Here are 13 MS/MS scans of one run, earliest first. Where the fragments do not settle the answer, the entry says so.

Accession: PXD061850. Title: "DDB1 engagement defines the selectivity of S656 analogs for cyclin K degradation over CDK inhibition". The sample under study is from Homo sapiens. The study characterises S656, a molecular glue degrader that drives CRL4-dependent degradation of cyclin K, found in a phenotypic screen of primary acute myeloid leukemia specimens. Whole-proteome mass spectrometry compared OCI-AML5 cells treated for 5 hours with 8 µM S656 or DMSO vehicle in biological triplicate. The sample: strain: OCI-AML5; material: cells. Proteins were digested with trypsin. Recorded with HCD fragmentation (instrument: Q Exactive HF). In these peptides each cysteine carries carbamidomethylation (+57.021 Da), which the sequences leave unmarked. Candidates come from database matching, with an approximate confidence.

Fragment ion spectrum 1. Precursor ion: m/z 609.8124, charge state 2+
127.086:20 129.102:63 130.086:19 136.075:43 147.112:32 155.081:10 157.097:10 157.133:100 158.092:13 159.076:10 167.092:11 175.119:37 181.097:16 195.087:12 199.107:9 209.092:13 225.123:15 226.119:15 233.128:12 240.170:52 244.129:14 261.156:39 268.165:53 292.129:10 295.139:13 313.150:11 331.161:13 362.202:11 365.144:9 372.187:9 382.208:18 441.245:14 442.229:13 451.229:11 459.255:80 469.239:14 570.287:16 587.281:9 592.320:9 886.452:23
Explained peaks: 147.112 y1, 261.156 y2, 362.202 y3, 459.255 y4, 268.165 b2, 382.208 b3, 469.239 b4, 129.102 y1-H2O, 130.086 y1-NH3, 244.129 y2-NH3, 441.245 y4-H2O, 442.229 y4-NH3, 570.287 y5-NH3, 451.229 b4-H2O, 240.170 a2, 181.097 int PT-H2O, 199.107 int PT, 226.119 int QP, 292.129 int YQ, 295.139 int PTN-H2O, 313.150 int PTN, 365.144 int NSY, 136.075 imm. Y
Sequences that fit:
* [+26.0157]-LQNSYQPTNK - 90%
Theoretical neutral mass: 1217.6041 Da; Bonds covered: 7 of 9; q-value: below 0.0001

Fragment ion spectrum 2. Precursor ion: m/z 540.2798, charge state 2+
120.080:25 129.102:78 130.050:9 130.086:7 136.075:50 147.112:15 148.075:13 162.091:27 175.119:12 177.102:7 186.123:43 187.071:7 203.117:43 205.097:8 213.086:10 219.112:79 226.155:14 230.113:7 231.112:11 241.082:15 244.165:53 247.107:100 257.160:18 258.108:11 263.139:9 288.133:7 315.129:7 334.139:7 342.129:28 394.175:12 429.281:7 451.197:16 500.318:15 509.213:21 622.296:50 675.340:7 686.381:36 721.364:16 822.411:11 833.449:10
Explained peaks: 147.112 y1, 244.165 y2, 429.281 y4, 500.318 y5, 686.381 y7, 833.449 y8, 247.107 b2, 394.175 b3, 451.197 b4, 129.102 y1-H2O, 130.086 y1-NH3, 226.155 y2-H2O, 162.091 a1, 219.112 a2, 177.102 int GF-CO, 186.123 int GK, 187.071 int GE, 205.097 int GF, 257.160 int AGK, 258.108 int GEA, 315.129 int GEAG, 334.139 int FGE, 120.080 imm. F, 136.075 imm. Y
Sequences that fit:
* [+26.0157]-YGFGEAGKPK - 90%
Theoretical neutral mass: 1078.5447 Da; Bonds covered: 7 of 9; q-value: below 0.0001

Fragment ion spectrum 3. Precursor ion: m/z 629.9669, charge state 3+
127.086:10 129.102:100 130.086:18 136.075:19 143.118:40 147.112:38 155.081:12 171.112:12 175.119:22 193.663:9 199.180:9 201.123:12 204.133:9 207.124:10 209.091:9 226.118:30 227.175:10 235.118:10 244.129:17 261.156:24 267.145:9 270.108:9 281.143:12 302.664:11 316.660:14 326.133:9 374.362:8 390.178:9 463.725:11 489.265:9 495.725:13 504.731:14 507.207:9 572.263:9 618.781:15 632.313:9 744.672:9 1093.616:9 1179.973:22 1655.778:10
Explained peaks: 147.112 y1, 261.156 y2, 489.265 y4, 155.081 b2, 270.108 b3, 632.313 b6, 316.660 b6 2+, 390.178 b7 2+, 504.731 b9 2+, 129.102 y1-H2O, 130.086 y1-NH3, 244.129 y2-NH3, 495.725 b9-H2O 2+, 127.086 a2, 507.207 int YEVD, 136.075 imm. Y
Sequences that fit:
* [+26.0157]-AGDKPHM[+15.9949]QTYEVDLNK - 85%
Theoretical neutral mass: 1886.8833 Da; Bonds covered: 8 of 15; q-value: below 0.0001

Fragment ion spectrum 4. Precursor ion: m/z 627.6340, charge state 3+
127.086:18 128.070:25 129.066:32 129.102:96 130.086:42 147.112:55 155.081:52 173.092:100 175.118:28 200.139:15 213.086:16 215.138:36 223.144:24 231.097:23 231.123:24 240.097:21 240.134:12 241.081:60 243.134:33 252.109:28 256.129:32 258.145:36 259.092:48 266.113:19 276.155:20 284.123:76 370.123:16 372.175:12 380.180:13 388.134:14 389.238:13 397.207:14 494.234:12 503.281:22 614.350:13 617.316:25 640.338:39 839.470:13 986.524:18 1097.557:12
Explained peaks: 147.112 y1, 276.155 y2, 389.238 y3, 503.281 y4, 640.338 y5, 839.470 y7, 1097.557 y9, 284.123 b2, 397.207 b3, 129.102 y1-H2O, 130.086 y1-NH3, 258.145 y2-H2O, 266.113 b2-H2O, 380.180 b3-NH3, 128.070 a1, 256.129 a2, 370.123 int EEE-H2O, 372.175 int LEE, 388.134 int EEE, 494.234 int HNLE
Sequences that fit:
* [+26.0157]-EQLEEEEEAKHNLEK - 85%
Theoretical neutral mass: 1879.8800 Da; Bonds covered: 9 of 14; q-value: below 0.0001

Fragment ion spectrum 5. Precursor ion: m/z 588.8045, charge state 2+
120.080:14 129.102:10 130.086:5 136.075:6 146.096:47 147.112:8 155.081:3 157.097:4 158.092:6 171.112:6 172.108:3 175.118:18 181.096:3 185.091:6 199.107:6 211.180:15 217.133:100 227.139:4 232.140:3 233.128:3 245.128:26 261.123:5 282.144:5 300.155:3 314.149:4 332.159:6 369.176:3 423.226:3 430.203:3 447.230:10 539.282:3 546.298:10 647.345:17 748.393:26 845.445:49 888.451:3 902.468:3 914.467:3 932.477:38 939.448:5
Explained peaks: 175.118 y1, 232.140 y2, 447.230 y4, 546.298 y5, 647.345 y6, 748.393 y7, 845.445 y8, 423.226 y8 2+, 932.477 y9, 245.128 b2, 332.159 b3, 158.092 y1-NH3, 430.203 y4-NH3, 914.467 y9-H2O, 314.149 b3-H2O, 217.133 a2, 157.097 int SP-CO, 171.112 int PT-CO, 181.096 int PT-H2O, 185.091 int SP, 199.107 int PT, 282.144 int PTT-H2O, 300.155 int PTT, 120.080 imm. F
Sequences that fit:
* [+26.0157]-AFSPTTVNTGR - 75%

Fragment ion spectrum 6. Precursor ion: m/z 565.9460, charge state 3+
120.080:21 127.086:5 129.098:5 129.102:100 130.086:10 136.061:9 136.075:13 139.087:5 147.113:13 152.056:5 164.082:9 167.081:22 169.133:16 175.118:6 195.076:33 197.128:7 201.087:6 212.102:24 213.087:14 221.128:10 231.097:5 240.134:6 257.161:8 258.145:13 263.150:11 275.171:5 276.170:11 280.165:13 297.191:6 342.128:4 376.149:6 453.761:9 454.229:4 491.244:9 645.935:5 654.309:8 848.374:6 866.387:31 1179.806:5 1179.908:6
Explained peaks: 147.113 y1, 275.171 y2, 491.244 y4, 654.309 y5, 866.387 y7, 212.102 b2, 454.229 b4, 129.102 y1-H2O, 130.086 y1-NH3, 257.161 y2-H2O, 258.145 y2-NH3, 848.374 y7-H2O, 195.076 b2-NH3, 127.086 a1, 297.191 a3, 376.149 int PDY, 120.080 imm. F, 136.075 imm. Y
Sequences that fit:
* [+26.0157]-QGLETFKPDYSEQK - 85%
Theoretical neutral mass: 1694.8152 Da; Bonds covered: 7 of 13; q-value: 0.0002

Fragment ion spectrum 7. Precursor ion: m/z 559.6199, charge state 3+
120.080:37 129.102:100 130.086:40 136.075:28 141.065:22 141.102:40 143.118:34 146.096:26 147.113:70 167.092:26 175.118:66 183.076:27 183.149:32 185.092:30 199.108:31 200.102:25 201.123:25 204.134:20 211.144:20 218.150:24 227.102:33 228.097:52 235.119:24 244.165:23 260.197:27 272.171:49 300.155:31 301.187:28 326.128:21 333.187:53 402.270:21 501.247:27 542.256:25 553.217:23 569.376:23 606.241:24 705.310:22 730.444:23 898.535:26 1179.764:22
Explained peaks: 147.113 y1, 218.150 y2, 402.270 y4, 730.444 y8, 898.535 y10, 228.097 b2, 553.217 b5, 129.102 y1-H2O, 130.086 y1-NH3, 201.123 y2-NH3, 200.102 a2, 326.128 int MGH
Sequences that fit:
* [+26.0157]-SNMGHPEPASGLAALAK - 40%

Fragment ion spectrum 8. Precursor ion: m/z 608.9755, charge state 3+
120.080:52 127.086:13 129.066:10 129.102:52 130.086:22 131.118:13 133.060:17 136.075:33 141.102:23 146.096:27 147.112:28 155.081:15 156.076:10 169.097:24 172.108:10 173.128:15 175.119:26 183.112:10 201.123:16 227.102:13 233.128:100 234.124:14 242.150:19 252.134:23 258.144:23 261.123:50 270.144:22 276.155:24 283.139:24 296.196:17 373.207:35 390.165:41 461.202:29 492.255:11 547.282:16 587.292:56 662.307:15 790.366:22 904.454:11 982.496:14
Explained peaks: 147.112 y1, 276.155 y2, 373.207 y3, 982.496 y9, 261.123 b2, 390.165 b3, 461.202 b4, 129.102 y1-H2O, 130.086 y1-NH3, 258.144 y2-H2O, 492.255 y4-H2O, 233.128 a2, 141.102 int AP-CO, 169.097 int AP, 173.128 int SL-CO, 183.112 int SL-H2O, 201.123 int SL, 227.102 int PE, 252.134 int PAT-H2O, 270.144 int PAT, 120.080 imm. F
Sequences that fit:
* [+26.0157]-SFEAPATINSASLHPEK - 40%

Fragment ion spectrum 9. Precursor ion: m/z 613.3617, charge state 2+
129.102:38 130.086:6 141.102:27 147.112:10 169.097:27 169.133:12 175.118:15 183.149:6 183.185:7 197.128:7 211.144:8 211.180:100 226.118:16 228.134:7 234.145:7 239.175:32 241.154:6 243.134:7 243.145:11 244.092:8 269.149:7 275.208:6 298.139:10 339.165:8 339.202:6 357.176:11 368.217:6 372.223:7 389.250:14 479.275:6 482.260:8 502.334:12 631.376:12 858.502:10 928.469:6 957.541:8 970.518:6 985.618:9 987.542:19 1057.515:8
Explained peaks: 147.112 y1, 275.208 y2, 389.250 y3, 502.334 y4, 631.376 y5, 858.502 y7, 987.542 y8, 239.175 b2, 368.217 b3, 482.260 b4, 129.102 y1-H2O, 130.086 y1-NH3, 372.223 y3-NH3, 970.518 y8-NH3, 211.180 a2, 228.134 int NI, 243.134 int LE, 243.145 int NK, 244.092 int EN, 339.165 int LEN-H2O, 357.176 int LEN
Sequences that fit:
* [+26.0157]-VLENIELNKK - 85%
Theoretical neutral mass: 1224.7078 Da; Bonds covered: 8 of 9; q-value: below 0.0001

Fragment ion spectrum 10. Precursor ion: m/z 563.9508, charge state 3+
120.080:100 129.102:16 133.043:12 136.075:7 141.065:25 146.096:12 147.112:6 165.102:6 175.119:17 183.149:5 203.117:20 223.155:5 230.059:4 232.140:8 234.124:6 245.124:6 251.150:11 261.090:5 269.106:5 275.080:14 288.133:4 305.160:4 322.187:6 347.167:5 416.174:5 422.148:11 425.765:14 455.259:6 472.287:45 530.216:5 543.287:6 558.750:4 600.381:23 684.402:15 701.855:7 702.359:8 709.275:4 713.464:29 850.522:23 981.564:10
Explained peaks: 175.119 y1, 472.287 y4, 600.381 y5, 713.464 y6, 850.522 y7, 425.765 y7 2+, 981.564 y8, 701.855 y11 2+, 141.065 b2, 288.133 b3, 709.275 b6, 245.124 y2-NH3, 455.259 y4-NH3, 223.155 int HL-CO, 251.150 int HL, 269.106 int MH, 275.080 int CN, 416.174 int FMH, 422.148 int FCN, 530.216 int NFMH, 120.080 imm. F, 133.043 imm. C(cam), 702.359 y11 2+ 13C
Sequences that fit:
* [+26.0157]-GGFCNFMHLKPISR - 85%
Theoretical neutral mass: 1688.8279 Da; Bonds covered: 8 of 13; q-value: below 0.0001

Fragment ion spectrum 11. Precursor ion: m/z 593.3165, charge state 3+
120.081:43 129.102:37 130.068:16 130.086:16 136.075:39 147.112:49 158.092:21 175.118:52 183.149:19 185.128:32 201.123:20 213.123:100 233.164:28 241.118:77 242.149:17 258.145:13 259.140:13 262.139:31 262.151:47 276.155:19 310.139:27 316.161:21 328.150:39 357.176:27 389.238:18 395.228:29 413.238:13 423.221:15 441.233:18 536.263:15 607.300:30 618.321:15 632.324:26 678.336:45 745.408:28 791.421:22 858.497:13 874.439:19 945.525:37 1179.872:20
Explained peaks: 175.118 y1, 262.151 y2, 618.321 y5, 874.439 y8, 536.263 b4, 607.300 b5, 678.336 b6, 791.421 b7, 158.092 y1-NH3, 357.176 int LQD
Sequences that fit:
* [+26.0157]-LMHQAALLGQALQDSR - 85%
Theoretical neutral mass: 1776.9305 Da; Bonds covered: 8 of 15; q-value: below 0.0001

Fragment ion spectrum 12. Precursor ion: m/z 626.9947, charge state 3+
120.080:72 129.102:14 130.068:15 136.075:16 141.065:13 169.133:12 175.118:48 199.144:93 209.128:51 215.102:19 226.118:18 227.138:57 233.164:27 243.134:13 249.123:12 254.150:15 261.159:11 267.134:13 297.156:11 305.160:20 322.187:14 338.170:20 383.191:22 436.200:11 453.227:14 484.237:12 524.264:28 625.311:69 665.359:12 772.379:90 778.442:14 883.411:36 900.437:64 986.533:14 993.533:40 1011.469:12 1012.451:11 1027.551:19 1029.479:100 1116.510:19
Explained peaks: 175.118 y1, 1027.551 y9, 141.065 b2, 254.150 b3, 383.191 b4
Sequences that fit:
* [+26.0157]-GGLEMLPQALETHLTSR - 40%

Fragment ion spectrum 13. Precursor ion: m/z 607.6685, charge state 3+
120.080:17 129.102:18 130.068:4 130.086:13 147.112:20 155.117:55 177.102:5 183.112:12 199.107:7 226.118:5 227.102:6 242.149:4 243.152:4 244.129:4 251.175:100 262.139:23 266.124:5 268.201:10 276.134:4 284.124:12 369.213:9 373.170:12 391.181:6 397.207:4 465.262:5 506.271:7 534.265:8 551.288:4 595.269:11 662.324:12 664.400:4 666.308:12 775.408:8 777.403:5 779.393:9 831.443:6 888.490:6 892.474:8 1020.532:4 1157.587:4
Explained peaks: 147.112 y1, 262.139 y2, 391.181 y3, 595.269 y5, 666.308 y6, 779.393 y7, 892.474 y8, 1020.532 y9, 1157.587 y10, 777.403 y14 2+, 268.201 b2, 664.400 b6, 465.262 b8 2+, 129.102 y1-H2O, 130.086 y1-NH3, 244.129 y2-H2O, 373.170 y3-H2O, 251.175 b2-NH3, 199.107 int PE-CO, 227.102 int PE, 242.149 int QL, 266.124 int HQ, 276.134 int AGF, 284.124 int PEG, 397.207 int PEGL, 534.265 int PEGLH, 662.324 int PEGLHQ, 120.080 imm. F
Sequences that fit:
* [+26.0157]-LKPEGLHQLLAGFEDK - 85%
Theoretical neutral mass: 1819.9832 Da; Bonds covered: 10 of 15; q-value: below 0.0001